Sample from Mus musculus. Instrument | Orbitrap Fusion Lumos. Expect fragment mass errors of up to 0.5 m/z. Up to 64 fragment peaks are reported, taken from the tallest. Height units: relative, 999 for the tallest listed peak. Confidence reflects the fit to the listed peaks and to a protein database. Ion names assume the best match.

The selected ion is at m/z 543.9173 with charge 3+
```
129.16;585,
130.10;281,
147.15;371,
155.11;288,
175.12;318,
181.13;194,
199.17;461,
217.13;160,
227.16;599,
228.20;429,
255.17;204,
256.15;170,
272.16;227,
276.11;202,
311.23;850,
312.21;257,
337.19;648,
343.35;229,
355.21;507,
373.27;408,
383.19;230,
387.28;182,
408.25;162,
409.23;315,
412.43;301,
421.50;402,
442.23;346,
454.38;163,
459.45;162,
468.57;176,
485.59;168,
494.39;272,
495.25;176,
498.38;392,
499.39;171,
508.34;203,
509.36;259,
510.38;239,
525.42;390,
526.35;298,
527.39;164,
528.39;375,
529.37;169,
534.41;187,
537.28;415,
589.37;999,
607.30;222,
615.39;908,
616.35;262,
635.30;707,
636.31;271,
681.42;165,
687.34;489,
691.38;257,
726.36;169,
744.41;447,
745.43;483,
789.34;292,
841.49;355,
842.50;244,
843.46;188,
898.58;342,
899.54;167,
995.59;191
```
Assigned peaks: 129.16 is a1; 175.12 is y1; 255.17 is y2-NH3; 272.16 is y2; 311.23 is b3-H3PO4; 343.35 is y3; 408.25 is b4-H3PO4; 409.23 is b3; 421.50 is y8^2+; 459.45 is b9-H3PO4^2+; 498.38 is y10^2+; 508.34 is b9^2+; 528.39 is y5; 529.37 is y5 isotope; 607.30 is a5; 615.39 is y6; 616.35 is y6 isotope; 635.30 is b5; 636.31 is b5 isotope; 691.38 is b7-H3PO4; 726.36 is y7-H2O; 744.41 is y7; 789.34 is b7; 841.49 is y8; 842.50 is y8 isotope; 898.58 is y9; 899.54 is y9 isotope; 995.59 is y10
Possible sequences:
1. RAT[+79.9663]PEPGPESGQAPR: almost certain
PTMs: phosphorylation on T3
Molecular formula: C64H105N22O26P
Monoisotopic mass: 1628.7308 Da
Intensity explained: 45%
From protein: C2 calcium-dependent domain-containing protein 4C (C2cd4c, Q5HZI2)
Protein's organism: Mus musculus
Neutral mass: 1628.730 Da
Order not fixed by the main ion series: R1-T3, P4-E5, G11-Q12